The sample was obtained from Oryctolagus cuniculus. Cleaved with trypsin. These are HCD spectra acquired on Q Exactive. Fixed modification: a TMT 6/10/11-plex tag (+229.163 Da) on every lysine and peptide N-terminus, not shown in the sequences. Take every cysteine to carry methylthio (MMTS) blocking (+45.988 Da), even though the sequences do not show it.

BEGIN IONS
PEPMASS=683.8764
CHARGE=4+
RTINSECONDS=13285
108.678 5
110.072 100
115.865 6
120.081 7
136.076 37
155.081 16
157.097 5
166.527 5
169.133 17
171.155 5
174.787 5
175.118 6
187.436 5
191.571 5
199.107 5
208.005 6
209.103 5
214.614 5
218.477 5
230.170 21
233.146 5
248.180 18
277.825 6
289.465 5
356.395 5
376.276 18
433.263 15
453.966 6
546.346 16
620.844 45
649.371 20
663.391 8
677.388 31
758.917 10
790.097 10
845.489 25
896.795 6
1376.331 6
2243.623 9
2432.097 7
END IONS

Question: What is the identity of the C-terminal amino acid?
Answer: Lysine, i.e. K.

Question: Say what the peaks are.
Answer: 376.276 [y1 +K] | 649.371 [y4 +SAD] | 845.489 [y6 +PV] | 433.263 [b3^2+ +KYD] | 546.346 [b5^2+ +LL] | 620.844 [b6^2+ +C] | 677.388 [b7^2+ +L] | 758.917 [b8^2+ +Y] | 209.103 [internal HA] | 110.072 [imm H] | 136.076 [imm Y] | 230.170 [tag ion]

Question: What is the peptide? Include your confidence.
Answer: {"KYDLLCLYYHAPVSADK": "99%"}

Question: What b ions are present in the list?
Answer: b3, b5, b6, b7 and b8.

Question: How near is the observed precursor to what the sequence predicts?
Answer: The calculated m/z equals 683.8744; accordingly, the error equals +2.9 ppm.

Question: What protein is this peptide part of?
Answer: Calsequestrin-2 (CASQ2, P31235), residues 48 to 64.